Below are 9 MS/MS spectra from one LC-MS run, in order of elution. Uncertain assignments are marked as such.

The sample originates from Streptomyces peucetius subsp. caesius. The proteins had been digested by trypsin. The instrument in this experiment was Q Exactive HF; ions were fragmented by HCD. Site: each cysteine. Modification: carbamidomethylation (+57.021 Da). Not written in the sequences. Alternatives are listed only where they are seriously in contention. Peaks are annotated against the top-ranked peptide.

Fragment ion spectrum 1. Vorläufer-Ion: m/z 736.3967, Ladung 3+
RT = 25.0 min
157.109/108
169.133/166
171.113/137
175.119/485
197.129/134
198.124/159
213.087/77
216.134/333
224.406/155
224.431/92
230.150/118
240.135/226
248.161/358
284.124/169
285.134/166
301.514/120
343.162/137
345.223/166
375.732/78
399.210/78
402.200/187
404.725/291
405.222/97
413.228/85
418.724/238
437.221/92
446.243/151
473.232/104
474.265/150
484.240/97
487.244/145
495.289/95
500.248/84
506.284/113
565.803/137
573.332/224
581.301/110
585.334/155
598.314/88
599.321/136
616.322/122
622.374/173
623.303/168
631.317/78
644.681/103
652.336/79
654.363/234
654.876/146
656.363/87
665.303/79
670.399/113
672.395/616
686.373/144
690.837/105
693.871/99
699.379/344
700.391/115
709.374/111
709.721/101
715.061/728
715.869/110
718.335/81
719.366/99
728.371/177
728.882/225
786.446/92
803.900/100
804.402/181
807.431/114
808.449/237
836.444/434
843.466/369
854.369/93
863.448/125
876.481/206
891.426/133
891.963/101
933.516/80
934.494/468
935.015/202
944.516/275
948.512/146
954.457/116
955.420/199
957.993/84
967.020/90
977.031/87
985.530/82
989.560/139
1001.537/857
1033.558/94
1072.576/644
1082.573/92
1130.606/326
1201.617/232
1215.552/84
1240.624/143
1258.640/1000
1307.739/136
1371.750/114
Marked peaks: [(715.061, "p-CH4SO+++"), (836.444, "b8"), (248.161, "y2"), (699.379, "b7"), (418.724, "b8++"), (808.449, "a8"), (585.334, "b5"), (686.373, "y13++"), (1307.739, "y13-CH4SO"), (230.150, "y2-H2O"), (1371.750, "y13")]
Sequence: RVVTEGGHPASGRPQLM(ox)GITK
Probability: 60%
Close rivals: other [40%]

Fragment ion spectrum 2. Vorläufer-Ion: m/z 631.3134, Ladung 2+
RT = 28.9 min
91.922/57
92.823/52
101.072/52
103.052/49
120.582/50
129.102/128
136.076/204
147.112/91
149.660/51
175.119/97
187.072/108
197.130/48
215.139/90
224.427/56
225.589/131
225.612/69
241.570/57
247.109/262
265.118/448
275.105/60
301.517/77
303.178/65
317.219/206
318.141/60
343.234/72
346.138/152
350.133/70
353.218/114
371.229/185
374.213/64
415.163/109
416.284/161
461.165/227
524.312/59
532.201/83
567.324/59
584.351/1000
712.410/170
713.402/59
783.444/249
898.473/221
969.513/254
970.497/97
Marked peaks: [(584.351, "y6"), (265.118, "a2"), (969.513, "y10"), (783.444, "y8"), (461.165, "b4-H2O"), (898.473, "y9"), (136.076, "immonium Y"), (712.410, "y7"), (346.138, "b3-H2O"), (187.072, "internal-AD"), (175.119, "y1"), (532.201, "b5-H2O"), (350.133, "internal-YAD"), (303.178, "y3"), (374.213, "y4"), (275.105, "b2-H2O"), (567.324, "y6-NH3"), (101.072, "immonium Q")]
Sequence: EYADAQPLAGAR
Probability: 99%
Close rivals: none
Chemical formula: C54H84N16O19
Order taken from the database: E1-Y2, P7-L8, G10-A11

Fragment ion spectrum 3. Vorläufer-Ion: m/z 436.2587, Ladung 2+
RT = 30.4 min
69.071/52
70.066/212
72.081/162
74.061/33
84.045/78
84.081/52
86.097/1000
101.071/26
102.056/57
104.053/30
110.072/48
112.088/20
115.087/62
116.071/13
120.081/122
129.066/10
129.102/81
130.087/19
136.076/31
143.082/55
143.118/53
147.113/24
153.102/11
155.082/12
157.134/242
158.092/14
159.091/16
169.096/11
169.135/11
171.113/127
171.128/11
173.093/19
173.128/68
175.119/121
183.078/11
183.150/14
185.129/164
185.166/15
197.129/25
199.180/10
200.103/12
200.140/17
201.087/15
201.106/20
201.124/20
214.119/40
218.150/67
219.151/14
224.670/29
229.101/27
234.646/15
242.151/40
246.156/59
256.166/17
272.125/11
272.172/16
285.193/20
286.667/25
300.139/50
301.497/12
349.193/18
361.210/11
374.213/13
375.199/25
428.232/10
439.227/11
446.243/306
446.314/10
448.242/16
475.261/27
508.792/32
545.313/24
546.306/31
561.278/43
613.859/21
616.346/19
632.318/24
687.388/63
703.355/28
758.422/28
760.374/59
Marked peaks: [(86.097, "immonium L/I"), (446.243, "y4"), (157.134, "a2"), (70.066, "immonium P"), (185.129, "b2"), (72.081, "immonium V"), (171.113, "internal-AV"), (129.102, "y1-H2O"), (218.150, "y2"), (687.388, "y7"), (115.087, "internal-AA-CO"), (143.082, "internal-AA"), (143.118, "internal-AV-CO"), (84.081, "immonium K-NH3"), (300.139, "internal-PMA"), (242.151, "internal-AAV"), (214.119, "internal-AAA"), (104.053, "immonium M"), (758.422, "y8"), (229.101, "internal-PM"), (197.129, "internal-VP"), (545.313, "y5"), (147.113, "y1"), (201.124, "y2-NH3"), (201.106, "internal-PM-CO"), (130.087, "y1-NH3"), (616.346, "y6"), (349.193, "y3"), (256.166, "b3"), (200.140, "y2-H2O"), (169.135, "internal-VP-CO"), (428.232, "y4-H2O")]
Sequence: IAAAVPMAK
Probability: 99%
Close rivals: none
Chemical formula: C39H70N10O10S
Order taken from the database: none

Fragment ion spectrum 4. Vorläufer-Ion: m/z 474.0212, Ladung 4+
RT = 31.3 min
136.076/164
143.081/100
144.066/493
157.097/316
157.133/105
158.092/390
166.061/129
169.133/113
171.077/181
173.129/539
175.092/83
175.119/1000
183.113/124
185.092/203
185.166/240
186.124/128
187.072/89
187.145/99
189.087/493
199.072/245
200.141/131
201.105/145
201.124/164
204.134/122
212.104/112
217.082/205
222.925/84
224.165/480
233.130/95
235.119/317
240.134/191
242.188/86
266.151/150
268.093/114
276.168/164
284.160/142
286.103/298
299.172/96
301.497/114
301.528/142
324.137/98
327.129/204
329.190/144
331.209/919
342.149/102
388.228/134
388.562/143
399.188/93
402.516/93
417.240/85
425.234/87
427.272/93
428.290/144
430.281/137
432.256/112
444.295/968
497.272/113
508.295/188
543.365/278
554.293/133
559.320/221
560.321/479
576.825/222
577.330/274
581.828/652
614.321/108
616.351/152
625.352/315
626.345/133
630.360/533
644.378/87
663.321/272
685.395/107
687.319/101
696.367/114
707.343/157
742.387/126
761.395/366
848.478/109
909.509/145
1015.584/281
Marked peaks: [(175.119, "y1"), (444.295, "y4"), (331.209, "y3"), (189.087, "a2"), (158.092, "y1-NH3"), (625.352, "y12++"), (286.103, "b3-H2O"), (1015.584, "y10"), (543.365, "y5"), (577.330, "y11++ isotope"), (199.072, "b2-H2O"), (576.825, "y11++"), (217.082, "b2"), (508.295, "y10++"), (616.351, "y12-H2O++"), (428.290, "internal-SLKV"), (626.345, "b6-H2O"), (427.272, "y4-NH3"), (399.188, "b4-H2O"), (417.240, "y12+++")]
Sequence: DTSLKVPHGETGKVIGVR
Probability: 90%
Close rivals: none
Chemical formula: C82H141N25O26
Protein match: DNA-directed RNA polymerase subunit beta (rpoB, A0ABY6IC83)
Order taken from the database: D1-T2, S3-V6, G9-K13, G16-V17

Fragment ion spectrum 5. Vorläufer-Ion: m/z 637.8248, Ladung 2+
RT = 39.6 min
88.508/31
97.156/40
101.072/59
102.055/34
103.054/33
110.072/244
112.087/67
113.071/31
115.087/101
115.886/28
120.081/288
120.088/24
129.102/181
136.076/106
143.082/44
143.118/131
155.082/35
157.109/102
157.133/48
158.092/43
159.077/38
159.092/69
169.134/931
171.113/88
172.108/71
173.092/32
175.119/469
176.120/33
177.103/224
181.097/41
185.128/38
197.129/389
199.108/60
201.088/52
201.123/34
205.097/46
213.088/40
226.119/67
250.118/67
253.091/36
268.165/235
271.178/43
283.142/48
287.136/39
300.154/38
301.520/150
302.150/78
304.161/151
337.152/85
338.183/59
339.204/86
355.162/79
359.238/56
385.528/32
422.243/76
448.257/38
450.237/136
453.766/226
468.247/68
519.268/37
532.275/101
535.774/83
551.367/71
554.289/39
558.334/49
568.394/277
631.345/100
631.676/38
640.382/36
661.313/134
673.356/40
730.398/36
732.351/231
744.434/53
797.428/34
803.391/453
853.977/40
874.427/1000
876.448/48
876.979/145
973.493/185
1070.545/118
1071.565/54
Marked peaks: [(874.427, "y8"), (175.119, "y1"), (803.391, "y7"), (120.081, "immonium F"), (268.165, "internal-PVA"), (732.351, "y6"), (177.103, "a2"), (973.493, "y9"), (304.161, "y2"), (661.313, "y5"), (1070.545, "y10"), (157.109, "y1-H2O"), (532.275, "y4"), (339.204, "internal-PVAA"), (535.774, "y10++"), (302.150, "b3"), (112.087, "immonium R-NH3"), (205.097, "b2"), (158.092, "y1-NH3"), (287.136, "y2-NH3"), (300.154, "internal-AEV"), (102.055, "immonium E")]
Sequence: GFPVAAAEVEER
Probability: 99%
Close rivals: none
Chemical formula: C56H87N15O19
Protein match: Leucine--tRNA ligase (leuS, A0ABY6I516)
Order taken from the database: G1-F2, V9-E10

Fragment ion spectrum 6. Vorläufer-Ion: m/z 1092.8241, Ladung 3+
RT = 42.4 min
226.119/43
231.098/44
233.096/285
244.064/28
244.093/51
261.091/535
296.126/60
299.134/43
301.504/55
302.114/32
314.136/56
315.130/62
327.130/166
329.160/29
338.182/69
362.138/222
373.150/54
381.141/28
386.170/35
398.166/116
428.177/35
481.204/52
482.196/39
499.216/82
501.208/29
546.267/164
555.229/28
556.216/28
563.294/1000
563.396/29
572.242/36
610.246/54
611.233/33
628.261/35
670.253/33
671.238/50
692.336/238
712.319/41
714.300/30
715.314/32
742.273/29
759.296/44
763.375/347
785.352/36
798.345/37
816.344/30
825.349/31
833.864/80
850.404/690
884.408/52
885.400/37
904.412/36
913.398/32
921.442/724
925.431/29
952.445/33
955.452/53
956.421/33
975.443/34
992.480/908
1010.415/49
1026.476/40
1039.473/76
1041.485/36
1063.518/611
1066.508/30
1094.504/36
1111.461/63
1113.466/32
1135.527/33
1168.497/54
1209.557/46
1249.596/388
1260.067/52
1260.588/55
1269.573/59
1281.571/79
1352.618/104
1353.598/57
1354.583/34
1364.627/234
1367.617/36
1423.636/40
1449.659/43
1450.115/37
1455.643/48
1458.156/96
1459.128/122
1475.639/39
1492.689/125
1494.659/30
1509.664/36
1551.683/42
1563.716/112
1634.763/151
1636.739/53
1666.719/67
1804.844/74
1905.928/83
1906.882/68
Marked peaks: [(563.294, "y4"), (992.480, "y9"), (921.442, "y8"), (850.404, "y7"), (1063.518, "y10"), (261.091, "b2"), (1249.596, "y11"), (763.375, "y6"), (233.096, "a2"), (692.336, "y5"), (1364.627, "y12"), (362.138, "b3"), (327.130, "internal-PDN"), (546.267, "y4-NH3"), (1634.763, "y15"), (1492.689, "y13"), (398.166, "internal-PDNA"), (1563.716, "y14"), (1458.156, "y28++"), (499.216, "internal-PDNAT"), (1804.844, "y17"), (338.182, "y2"), (315.130, "internal-AQD"), (296.126, "internal-TPD-H2O"), (314.136, "internal-TPD"), (373.150, "internal-DWA"), (244.093, "internal-QD"), (671.238, "b6-NH3"), (231.098, "internal-ET"), (759.296, "b7"), (1449.659, "y28-NH3++"), (226.119, "internal-PQ"), (1551.683, "b30++"), (1041.485, "y20-H2O++"), (904.412, "y8-NH3"), (628.261, "internal-PDNATE"), (386.170, "internal-AAQD"), (428.177, "internal-TPDN"), (670.253, "b6-H2O"), (1135.527, "y22-H2O++"), (302.114, "internal-DW"), (329.160, "internal-WAA"), (742.273, "b7-NH3"), (501.208, "internal-AQDW")]
Sequence: METPDNATESTGHTGIAAQDWAAASAEPQYR
Probability: 99%
Close rivals: none
Chemical formula: C137H206N40O52S
Order taken from the database: M1-E2, P4-A7, T8-T14, G15-I16, P28-Q29

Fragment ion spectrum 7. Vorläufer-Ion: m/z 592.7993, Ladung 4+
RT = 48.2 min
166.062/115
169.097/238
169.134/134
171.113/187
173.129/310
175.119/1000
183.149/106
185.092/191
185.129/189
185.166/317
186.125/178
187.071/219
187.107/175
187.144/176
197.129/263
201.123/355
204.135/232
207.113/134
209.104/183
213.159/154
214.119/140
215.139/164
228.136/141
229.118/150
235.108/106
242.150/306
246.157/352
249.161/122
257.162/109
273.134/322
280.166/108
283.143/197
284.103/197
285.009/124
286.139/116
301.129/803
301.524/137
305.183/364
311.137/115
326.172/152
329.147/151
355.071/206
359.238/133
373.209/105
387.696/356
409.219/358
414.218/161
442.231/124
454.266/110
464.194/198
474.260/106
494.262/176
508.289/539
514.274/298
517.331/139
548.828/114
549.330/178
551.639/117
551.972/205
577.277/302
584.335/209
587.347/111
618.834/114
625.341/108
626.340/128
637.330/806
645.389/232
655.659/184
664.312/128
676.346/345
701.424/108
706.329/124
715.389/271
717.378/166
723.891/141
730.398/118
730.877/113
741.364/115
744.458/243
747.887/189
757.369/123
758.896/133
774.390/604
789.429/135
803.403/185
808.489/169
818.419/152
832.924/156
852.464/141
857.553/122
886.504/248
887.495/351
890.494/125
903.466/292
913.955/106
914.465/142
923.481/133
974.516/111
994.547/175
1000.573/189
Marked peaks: [(175.119, "y1"), (637.330, "y5"), (774.390, "y6"), (508.289, "y4"), (409.219, "y3"), (387.696, "y6++"), (246.157, "y2"), (242.150, "b3"), (577.277, "internal-LYHY"), (464.194, "internal-YHY"), (1000.573, "y8"), (914.465, "y15++ isotope"), (758.896, "y13++"), (757.369, "y6-NH3"), (741.364, "b13++"), (913.955, "y15++")]
Sequence: GALYHYFGSKEDLLHEVYAR
Probability: 99%
Close rivals: none
Chemical formula: C110H158N28O31
Order taken from the database: G1-L3, Y4-H5, Y6-F7, G8-D12

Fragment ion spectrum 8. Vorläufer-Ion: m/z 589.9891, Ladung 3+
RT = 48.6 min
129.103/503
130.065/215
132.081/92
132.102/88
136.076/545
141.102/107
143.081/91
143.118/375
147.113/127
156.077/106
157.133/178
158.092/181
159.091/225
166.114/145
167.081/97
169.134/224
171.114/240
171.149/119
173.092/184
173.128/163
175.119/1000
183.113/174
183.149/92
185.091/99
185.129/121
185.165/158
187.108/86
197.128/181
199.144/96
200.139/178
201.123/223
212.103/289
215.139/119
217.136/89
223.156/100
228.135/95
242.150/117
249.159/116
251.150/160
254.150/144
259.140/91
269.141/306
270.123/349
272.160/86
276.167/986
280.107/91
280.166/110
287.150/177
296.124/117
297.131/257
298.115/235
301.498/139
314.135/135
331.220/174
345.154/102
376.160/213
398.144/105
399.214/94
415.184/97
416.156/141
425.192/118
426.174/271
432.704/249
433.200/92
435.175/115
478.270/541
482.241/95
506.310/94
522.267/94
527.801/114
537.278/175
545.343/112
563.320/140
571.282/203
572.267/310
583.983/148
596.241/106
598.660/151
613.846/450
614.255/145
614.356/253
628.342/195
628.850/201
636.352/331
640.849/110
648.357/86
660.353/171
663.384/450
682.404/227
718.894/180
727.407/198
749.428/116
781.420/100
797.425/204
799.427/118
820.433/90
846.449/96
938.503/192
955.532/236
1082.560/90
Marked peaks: [(175.119, "y1"), (478.270, "y8++"), (613.846, "y11++"), (663.384, "y12++"), (426.174, "b3-NH3"), (297.131, "b2-H2O"), (955.532, "y8"), (298.115, "b2-NH3"), (159.091, "immonium W"), (797.425, "b14++"), (727.407, "y13++"), (938.503, "y8-NH3"), (158.092, "y1-NH3"), (718.894, "y13-NH3++"), (287.150, "a2"), (331.220, "y2"), (583.983, "p-H2O+++"), (166.114, "y2++"), (254.150, "internal-VTA-H2O"), (563.320, "y10++"), (425.192, "b3-H2O"), (527.801, "y9++"), (272.160, "internal-VTA")]
Sequence: QWQVTAVPVLEGERR
Probability: 99%
Close rivals: none
Chemical formula: C78H126N24O23
Order taken from the database: Q1-W2, P8-E13

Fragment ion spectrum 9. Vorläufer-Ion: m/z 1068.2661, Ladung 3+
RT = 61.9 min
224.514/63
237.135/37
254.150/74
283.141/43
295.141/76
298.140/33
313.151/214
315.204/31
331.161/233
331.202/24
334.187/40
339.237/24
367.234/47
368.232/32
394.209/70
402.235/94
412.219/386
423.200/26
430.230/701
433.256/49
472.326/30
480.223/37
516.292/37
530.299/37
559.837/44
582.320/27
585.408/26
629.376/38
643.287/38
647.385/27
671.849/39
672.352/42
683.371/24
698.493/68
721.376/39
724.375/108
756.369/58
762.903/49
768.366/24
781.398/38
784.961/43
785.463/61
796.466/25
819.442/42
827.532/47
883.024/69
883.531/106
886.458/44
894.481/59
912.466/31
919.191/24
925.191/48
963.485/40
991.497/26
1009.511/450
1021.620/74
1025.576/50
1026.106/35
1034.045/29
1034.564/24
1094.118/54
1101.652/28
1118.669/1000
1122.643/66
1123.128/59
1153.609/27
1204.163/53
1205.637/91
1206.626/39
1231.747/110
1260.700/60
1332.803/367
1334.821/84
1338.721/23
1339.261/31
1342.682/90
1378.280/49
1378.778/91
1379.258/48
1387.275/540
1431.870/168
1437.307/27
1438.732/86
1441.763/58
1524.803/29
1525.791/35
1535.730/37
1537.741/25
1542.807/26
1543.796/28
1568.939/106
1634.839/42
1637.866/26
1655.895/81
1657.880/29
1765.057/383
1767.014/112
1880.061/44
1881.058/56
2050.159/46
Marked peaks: [(1118.669, "y10"), (430.230, "b4"), (1387.275, "y26++"), (412.219, "b4-H2O"), (1765.057, "y16"), (1332.803, "y12"), (331.161, "b3"), (313.151, "b3-H2O"), (1431.870, "y13"), (1231.747, "y11"), (1568.939, "y14"), (883.531, "y16++ isotope"), (402.235, "a4"), (1378.778, "y26-NH3++"), (1438.732, "b14"), (254.150, "internal-VPG"), (1021.620, "y9"), (883.024, "y16++"), (698.493, "y6"), (1122.643, "y21++"), (785.463, "y14++ isotope"), (1260.700, "y23++"), (1881.058, "y17 isotope"), (1094.118, "y20++"), (1204.163, "y22++"), (1025.576, "y19++"), (1378.280, "y26-H2O++"), (433.256, "internal-PVHV"), (367.234, "internal-PGVL"), (827.532, "y7"), (2050.159, "y19"), (886.458, "b17++"), (1880.061, "y17"), (559.837, "y10++"), (784.961, "y14++"), (1634.839, "b16"), (334.187, "internal-PVH"), (237.135, "internal-VH"), (530.299, "internal-PGVLY"), (315.204, "internal-SKV"), (472.326, "y4"), (1034.045, "b20-H2O++"), (1101.652, "y10-NH3"), (647.385, "internal-PVHVTL"), (1153.609, "b11"), (423.200, "internal-HGID"), (585.408, "y5"), (796.466, "b8"), (1034.564, "b20-NH3++"), (683.371, "b7")]
Sequence: DSKVPGVLYGHGIDPVHVTLPGHELLLALR
Probability: 99%
Close rivals: none
Chemical formula: C147H236N40O40
Order taken from the database: D1-K3, P5-V7, G12-I13, P15-V16, G22-H23, L27-R30